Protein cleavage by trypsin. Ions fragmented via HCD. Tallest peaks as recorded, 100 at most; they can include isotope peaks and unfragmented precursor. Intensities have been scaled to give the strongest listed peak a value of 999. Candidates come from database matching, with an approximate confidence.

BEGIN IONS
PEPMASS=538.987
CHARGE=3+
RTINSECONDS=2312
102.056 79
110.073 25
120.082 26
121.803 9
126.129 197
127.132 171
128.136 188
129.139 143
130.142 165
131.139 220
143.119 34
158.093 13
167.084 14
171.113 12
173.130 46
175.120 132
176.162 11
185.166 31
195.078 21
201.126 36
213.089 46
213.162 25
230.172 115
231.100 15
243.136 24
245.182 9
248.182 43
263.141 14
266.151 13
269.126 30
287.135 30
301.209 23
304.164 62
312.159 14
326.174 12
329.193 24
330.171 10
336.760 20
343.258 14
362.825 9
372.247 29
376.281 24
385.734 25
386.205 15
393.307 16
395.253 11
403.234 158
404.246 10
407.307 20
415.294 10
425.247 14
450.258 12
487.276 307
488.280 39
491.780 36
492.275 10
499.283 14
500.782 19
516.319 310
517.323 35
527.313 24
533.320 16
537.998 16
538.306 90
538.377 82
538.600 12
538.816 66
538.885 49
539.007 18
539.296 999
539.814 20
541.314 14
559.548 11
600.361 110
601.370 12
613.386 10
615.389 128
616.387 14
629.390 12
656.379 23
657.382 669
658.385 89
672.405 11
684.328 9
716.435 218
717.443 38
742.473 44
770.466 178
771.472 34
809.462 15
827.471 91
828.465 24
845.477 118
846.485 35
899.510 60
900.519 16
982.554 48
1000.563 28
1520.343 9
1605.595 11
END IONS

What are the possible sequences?
1. [TMT6plex]-AADLGLETVLVER (secure, 99%)

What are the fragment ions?
- y1, 175.120
- y2, 304.164
- y3, 403.234
- y4, 516.319
- y5, 615.389
- y6, 716.435
- y7, 845.477
- b1, 301.209
- b2, 372.247
- b3, 487.276
- b4, 600.361
- b5, 657.382
- b6, 770.466
- b7, 899.510
- b8, 1000.563
- y1-NH3, 158.093
- y2-NH3, 287.135
- y3-NH3, 386.205
- y7-H2O, 827.471
- b8-H2O, 982.554
- a5, 629.390
- a6, 742.473
- LG-CO internal, 143.119
- LG internal, 171.113
- TV-CO internal, 173.130
- VL-CO internal, 185.166
- TV internal, 201.126
- ET-H2O internal, 213.089
- VL internal, 213.162
- ET internal, 231.100
- LE internal, 243.136
- ETV-H2O internal, 312.159
- ETV internal, 330.171
- E immonium, 102.056
- tag ion, 230.172
- tag reporter, 126.129
- tag reporter, 127.132
- tag reporter, 128.136
- tag reporter, 129.139
- tag reporter, 130.142
- tag reporter, 131.139
- b3+i, 488.280
- y4+i, 517.323
- b4+i, 601.370
- y5+i, 616.387
- b5+i, 658.385
- y6+i, 717.443
- b6+i, 771.472
- y7+i, 846.485
- b7+i, 900.519

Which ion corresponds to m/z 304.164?
m/z 304.164: y2, the last 2 residues (ER), charge 1+.

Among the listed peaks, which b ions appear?
b1, b2, b3, b4, b5, b6, b7 and b8.

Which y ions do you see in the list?
y1, y2, y3, y4, y5, y6 and y7.

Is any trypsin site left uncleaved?
The peptide contains none.